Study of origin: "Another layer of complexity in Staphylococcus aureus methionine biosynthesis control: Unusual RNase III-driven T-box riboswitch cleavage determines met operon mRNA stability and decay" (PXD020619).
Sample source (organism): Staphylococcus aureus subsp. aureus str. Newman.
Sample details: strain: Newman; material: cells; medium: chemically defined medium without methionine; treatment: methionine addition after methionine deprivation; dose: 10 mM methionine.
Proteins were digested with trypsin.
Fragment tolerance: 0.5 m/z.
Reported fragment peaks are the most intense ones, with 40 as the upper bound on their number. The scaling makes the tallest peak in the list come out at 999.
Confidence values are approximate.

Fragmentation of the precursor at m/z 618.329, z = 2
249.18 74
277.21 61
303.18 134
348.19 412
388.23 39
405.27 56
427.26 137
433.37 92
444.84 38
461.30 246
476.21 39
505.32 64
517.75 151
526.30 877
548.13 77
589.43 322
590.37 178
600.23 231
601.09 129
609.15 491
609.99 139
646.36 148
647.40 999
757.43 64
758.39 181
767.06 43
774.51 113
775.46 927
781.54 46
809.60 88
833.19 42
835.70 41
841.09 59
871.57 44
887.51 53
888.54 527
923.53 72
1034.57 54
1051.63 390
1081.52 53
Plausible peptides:
1. ALYLQGYNSAK[Label:13C(6)15N(2)] - near certain
Modifications: a heavy SILAC label on K11 | Formula: C50[13C]6H86N12[15N]2O17 | Calculated mass: 1234.6437 Da | Explained intensity: 81% | Backbone bonds with an ion: 8 of 10 | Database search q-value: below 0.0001 | Taxon: Staphylococcus aureus | Order not shown by the fragments: A1-L2, S9-A10
Fragment matches:
249.18 74 none
277.21 61 none
303.18 134 none
348.19 412 b3
388.23 39 y7^2
405.27 56 none
427.26 137 y4
433.37 92 a4
444.84 38 y8^2
461.30 246 b4
476.21 39 none
505.32 64 none
517.75 151 none
526.30 877 y9^2
548.13 77 none
589.43 322 b5
590.37 178 y5
600.23 231 none
601.09 129 none
609.15 491 p-H2O^2
609.99 139 none
646.36 148 b6
647.40 999 y6
757.43 64 y7-H2O
758.39 181 y7-NH3
767.06 43 none
774.51 113 none
775.46 927 y7
781.54 46 a7
809.60 88 b7
833.19 42 none
835.70 41 none
841.09 59 none
871.57 44 y8-NH3
887.51 53 none
888.54 527 y8
923.53 72 b8
1034.57 54 y9-NH3
1051.63 390 y9
1081.52 53 b10